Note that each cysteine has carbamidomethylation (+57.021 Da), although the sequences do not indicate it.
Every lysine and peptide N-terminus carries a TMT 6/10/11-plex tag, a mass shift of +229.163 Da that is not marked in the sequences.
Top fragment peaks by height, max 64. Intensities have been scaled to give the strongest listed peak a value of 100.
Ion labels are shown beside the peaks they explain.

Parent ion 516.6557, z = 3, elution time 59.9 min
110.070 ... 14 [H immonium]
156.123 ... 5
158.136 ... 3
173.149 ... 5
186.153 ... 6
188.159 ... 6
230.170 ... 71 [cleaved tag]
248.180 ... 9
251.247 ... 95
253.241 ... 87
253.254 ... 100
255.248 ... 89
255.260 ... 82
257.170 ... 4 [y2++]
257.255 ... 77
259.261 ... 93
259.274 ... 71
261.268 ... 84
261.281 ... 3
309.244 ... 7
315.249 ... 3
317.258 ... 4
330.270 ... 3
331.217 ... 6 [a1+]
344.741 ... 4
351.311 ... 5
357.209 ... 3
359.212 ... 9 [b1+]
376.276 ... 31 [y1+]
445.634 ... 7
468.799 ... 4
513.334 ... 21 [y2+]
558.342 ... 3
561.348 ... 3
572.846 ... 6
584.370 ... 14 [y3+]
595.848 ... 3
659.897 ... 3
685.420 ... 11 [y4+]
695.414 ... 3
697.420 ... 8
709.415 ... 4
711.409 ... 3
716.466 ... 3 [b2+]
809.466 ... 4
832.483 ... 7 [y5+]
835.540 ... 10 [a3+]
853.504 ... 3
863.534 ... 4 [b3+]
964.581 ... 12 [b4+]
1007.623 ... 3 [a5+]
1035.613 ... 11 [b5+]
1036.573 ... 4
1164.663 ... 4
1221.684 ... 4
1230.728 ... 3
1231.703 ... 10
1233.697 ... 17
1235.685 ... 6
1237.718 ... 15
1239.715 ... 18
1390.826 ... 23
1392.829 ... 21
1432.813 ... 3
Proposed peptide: EKFTAHK, 0.90
Modified residues: only the fixed ones; Chemical formula: C63[13C]12H121N14[15N]3O17; Calculated monoisotopic mass: 1546.9440 Da; Precursor error: +0.8 ppm; Explained intensity: 18%; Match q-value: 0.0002; Measured neutral mass: 1546.945 Da; Order not fixed by the main ion series: none

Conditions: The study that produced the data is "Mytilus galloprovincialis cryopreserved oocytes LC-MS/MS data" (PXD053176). The sample originates from Mytilus galloprovincialis. The sample: material: oocytes; multiplexed conditions: seawater control, DMSO 1.5 M, ethylene glycol 1.5 M, each cryoprotectant with flash freezing or monitored slow freezing; fraction: 7. The protease here was trypsin. Measured on LTQ Orbitrap Elite.